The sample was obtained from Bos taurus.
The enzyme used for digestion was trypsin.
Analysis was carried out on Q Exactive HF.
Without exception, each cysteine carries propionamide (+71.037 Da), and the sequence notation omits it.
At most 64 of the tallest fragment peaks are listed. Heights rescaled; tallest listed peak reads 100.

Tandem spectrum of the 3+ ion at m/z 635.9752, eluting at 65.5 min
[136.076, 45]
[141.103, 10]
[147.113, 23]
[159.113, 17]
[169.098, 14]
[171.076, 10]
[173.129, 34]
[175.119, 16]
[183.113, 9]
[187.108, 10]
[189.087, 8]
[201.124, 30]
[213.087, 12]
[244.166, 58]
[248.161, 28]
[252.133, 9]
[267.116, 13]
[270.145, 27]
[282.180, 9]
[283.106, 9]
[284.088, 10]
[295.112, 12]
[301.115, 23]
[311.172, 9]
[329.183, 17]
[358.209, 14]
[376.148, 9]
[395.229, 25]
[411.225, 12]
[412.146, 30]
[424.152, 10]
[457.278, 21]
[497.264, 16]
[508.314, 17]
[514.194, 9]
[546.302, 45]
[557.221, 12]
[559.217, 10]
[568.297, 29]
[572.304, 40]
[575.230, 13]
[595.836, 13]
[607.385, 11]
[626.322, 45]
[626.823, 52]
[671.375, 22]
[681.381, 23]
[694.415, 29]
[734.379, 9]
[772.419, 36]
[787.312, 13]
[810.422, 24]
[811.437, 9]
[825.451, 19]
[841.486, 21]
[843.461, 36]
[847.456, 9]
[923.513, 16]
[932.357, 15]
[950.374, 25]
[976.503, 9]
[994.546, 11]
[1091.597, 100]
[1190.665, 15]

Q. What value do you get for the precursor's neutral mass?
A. 1904.904 Da, the result of (m/z minus 1.00728) times 3.

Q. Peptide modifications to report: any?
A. Reportable modification: yes; deamidation on N1.

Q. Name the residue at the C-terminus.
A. Lysine [K].

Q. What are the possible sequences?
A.
#1 N[Deamidated]TGTEAPDYLATVDVNPK (confidence 95%)

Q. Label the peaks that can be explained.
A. 244.166 = y2 | 136.076 = Imm-Y | 572.304 = y5 | 843.461 = y8 | 772.419 = y7 | 950.374 = b9 | 147.113 = y1 | 671.375 = y6 | 457.278 = y4 | 825.451 = y8-H2O | 932.357 = b9-H2O | 358.209 = y3 | 575.230 = b6 | 787.312 = b8 | 557.221 = b6-H2O | 311.172 = int VNP | 376.148 = int PDY | 189.087 = a2